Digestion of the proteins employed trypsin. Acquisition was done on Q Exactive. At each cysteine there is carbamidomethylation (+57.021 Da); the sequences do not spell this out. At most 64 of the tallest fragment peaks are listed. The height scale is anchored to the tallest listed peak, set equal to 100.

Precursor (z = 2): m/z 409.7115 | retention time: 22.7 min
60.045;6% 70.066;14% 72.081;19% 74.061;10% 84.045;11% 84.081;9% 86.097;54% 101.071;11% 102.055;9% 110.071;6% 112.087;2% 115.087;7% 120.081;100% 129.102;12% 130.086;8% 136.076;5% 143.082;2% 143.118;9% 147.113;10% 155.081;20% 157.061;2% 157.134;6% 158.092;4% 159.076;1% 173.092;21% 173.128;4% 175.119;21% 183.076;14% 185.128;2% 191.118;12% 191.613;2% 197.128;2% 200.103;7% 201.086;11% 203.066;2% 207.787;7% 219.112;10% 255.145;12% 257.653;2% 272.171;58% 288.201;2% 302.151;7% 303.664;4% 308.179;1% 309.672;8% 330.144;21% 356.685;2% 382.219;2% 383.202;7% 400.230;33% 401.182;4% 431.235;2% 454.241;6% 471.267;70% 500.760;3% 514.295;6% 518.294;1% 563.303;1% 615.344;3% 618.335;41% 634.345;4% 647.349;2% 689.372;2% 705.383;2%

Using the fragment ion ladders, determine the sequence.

Given a precursor m/z of 409.7115 and a charge of 2+, the neutral mass equals 817.408 Da.

y series, C-terminal end first, starting from the mass of water plus a proton (19.018):
y1 175.119: +156.101 = R
y2 272.171: +97.052 = P
y3 400.230: +128.059 = Q
y4 471.267: +71.037 = A
y5 618.335: +147.068 = F
y6 689.372: +71.037 = A
MH+ exceeds the last y ion by 129.04, corresponding to E

This spectrum was matched to EAFAQPR, which has a computed mass of 817.408 Da.

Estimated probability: 99%
Fragment annotation: 70.066 P immonium | 84.045 E-H2O immonium | 101.071 Q immonium | 102.055 a1 | 112.087 R-NH3 immonium | 120.081 F immonium | 158.092 y1-NH3 | 173.092 a2 | 175.119 y1 | 183.076 b2-H2O | 191.118 int AF-CO | 200.103 int AQ | 201.086 b2 | 219.112 int AF | 255.145 y2-NH3 | 272.171 y2 | 309.672 y5++ | 330.144 b3-H2O | 382.219 y3-H2O | 383.202 y3-NH3 | 400.230 y3 | 401.182 b4-H2O | 454.241 y4-NH3 | 471.267 y4 | 618.335 y5 | 689.372 y6